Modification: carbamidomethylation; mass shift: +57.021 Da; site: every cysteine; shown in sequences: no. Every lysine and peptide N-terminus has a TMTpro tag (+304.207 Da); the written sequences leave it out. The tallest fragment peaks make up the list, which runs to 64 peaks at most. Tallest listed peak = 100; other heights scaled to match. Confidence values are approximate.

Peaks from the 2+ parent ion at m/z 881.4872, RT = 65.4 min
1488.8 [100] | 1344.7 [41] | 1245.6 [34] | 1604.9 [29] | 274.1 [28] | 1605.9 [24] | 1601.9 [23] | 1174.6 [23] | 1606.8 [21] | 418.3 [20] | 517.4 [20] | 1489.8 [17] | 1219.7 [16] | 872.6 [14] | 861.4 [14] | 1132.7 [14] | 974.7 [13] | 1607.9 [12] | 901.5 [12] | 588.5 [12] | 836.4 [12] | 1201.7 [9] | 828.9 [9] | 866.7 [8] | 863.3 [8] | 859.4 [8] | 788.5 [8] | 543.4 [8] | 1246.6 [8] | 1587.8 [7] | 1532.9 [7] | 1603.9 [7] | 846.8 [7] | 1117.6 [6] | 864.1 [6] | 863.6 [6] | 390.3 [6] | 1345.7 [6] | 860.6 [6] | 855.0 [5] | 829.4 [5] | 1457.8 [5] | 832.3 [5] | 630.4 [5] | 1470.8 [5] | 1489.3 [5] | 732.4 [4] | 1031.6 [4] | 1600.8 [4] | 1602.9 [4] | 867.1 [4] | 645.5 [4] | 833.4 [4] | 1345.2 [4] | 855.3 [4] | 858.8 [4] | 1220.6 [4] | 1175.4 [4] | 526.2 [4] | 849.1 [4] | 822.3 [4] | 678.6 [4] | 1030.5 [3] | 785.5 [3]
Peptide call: LVAGSELGTSPGDVR
ID confidence: 99%
Modified residues: only the fixed ones | Calculated monoisotopic mass: 1760.9593 Da | Intensity explained: 61% | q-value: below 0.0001 | From protein: Aspartate-semialdehyde dehydrogenase (asd, A0A291QCR7) | Protein positions: 177-191 | Organism: Streptomyces formicae
Fragment ions:
1488.8 [100] (b13) | 1344.7 [41] (y14) | 1245.6 [34] (y13) | 1604.9 [29] (n/a) | 274.1 [28] (y2) | 1605.9 [24] (n/a) | 1601.9 [23] (n/a) | 1174.6 [23] (y12) | 1606.8 [21] (n/a) | 418.3 [20] (b1) | 517.4 [20] (b2) | 1489.8 [17] (n/a) | 1219.7 [16] (b10) | 872.6 [14] (parent-H2O²⁺) | 861.4 [14] (b6) | 1132.7 [14] (b9) | 974.7 [13] (b7) | 1607.9 [12] (n/a) | 901.5 [12] (y9) | 588.5 [12] (b3) | 836.4 [12] (n/a) | 1201.7 [9] (b10-H2O) | 828.9 [9] (n/a) | 866.7 [8] (n/a) | 863.3 [8] (n/a) | 859.4 [8] (n/a) | 788.5 [8] (y8) | 543.4 [8] (y5) | 1246.6 [8] (y13 iso1) | 1587.8 [7] (b14) | 1532.9 [7] (n/a) | 1603.9 [7] (n/a) | 846.8 [7] (n/a) | 1117.6 [6] (y11) | 864.1 [6] (n/a) | 863.6 [6] (n/a) | 390.3 [6] (a1) | 1345.7 [6] (n/a) | 860.6 [6] (n/a) | 855.0 [5] (n/a) | 829.4 [5] (n/a) | 1457.8 [5] (n/a) | 832.3 [5] (n/a) | 630.4 [5] (y6) | 1470.8 [5] (b13-H2O) | 1489.3 [5] (n/a) | 732.4 [4] (b5) | 1031.6 [4] (b8) | 1600.8 [4] (n/a) | 1602.9 [4] (n/a) | 867.1 [4] (n/a) | 645.5 [4] (b4) | 833.4 [4] (n/a) | 1345.2 [4] (n/a) | 855.3 [4] (n/a) | 858.8 [4] (n/a) | 1220.6 [4] (b10 iso1) | 1175.4 [4] (y12 iso1) | 526.2 [4] (y5-NH3) | 849.1 [4] (n/a) | 822.3 [4] (n/a) | 678.6 [4] (n/a) | 1030.5 [3] (y10) | 785.5 [3] (n/a)

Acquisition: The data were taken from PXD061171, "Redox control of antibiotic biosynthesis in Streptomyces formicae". The sample was obtained from Streptomyces formicae. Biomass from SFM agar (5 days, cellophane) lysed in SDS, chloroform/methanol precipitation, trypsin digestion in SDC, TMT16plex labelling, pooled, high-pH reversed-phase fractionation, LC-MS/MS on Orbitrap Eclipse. Recorded for this sample: material: whole-cell biomass; medium: SFM agar; time: 5 days growth. The proteins were cleaved with trypsin. Fragmentation: CID; instrument: Orbitrap Eclipse. Fragments were measured at unit resolution, so match them within 0.5 m/z.